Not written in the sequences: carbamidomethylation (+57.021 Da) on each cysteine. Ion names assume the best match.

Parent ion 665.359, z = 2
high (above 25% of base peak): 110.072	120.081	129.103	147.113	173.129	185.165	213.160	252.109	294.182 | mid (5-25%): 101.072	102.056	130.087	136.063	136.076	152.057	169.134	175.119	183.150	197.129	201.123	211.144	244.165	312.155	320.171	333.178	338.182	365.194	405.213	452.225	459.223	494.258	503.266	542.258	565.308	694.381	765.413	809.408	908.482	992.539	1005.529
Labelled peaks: 102.056: E immonium | 110.072: H immonium | 120.081: F immonium | 129.103: y1-H2O | 130.087: y1-NH3 | 147.113: y1 | 173.129: a2 | 201.123: b2 | 252.109: internal HN | 294.182: y2 | 320.171: b3-H2O | 338.182: b3 | 365.194: internal HNI | 405.213: y3-H2O | 452.225: b4 | 494.258: y4 | 565.308: b5 | 694.381: y6 | 765.413: y7 | 992.539: y9
Possible identities:
1) TVHNIATVAEFK - almost certain, 99%
Modified residues: none
Bonds covered: 8 of 11
Precursor neutral mass: 1328.703 Da
Cleavage: one end was not made by the enzyme
Order not fixed by the main ion series: T1-V2, T7-V8, A9-E10

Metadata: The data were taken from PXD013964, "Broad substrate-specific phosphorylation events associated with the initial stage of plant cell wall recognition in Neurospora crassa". Species of origin: Neurospora crassa. Proteins were proteolysed with trypsin. Data were collected on Q Exactive.